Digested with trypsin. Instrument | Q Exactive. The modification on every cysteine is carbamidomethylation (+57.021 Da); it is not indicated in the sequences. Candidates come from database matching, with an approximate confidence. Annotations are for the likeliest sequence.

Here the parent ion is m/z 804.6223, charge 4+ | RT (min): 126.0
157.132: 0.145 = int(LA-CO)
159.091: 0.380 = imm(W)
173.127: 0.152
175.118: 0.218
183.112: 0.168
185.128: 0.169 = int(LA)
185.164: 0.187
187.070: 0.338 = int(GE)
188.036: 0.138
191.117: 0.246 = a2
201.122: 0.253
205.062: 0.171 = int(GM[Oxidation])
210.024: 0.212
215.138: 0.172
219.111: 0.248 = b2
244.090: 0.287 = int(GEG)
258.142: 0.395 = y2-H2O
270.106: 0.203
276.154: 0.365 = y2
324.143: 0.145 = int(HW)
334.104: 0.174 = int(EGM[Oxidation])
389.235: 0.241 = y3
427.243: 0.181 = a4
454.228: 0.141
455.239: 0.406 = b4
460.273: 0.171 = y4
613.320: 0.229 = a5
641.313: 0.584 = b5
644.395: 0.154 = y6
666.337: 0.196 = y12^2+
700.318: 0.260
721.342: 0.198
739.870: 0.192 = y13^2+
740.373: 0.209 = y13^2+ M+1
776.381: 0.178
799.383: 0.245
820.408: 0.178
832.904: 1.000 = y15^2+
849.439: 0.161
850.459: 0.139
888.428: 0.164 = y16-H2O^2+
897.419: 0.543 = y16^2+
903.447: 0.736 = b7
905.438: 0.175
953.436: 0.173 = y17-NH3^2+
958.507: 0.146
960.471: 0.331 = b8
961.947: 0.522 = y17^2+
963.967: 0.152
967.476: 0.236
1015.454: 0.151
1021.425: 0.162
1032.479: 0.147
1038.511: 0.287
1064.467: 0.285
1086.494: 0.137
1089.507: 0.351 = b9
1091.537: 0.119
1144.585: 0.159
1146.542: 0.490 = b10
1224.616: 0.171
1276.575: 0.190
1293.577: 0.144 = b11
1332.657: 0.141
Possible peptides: {"AFVHWYVGEGM[Oxidation]EEGEFSEAREDLAALEK": "55%", "AFVHWYVGEGM[Oxidation]EEGEFSEAREDIAALEK": "45%"}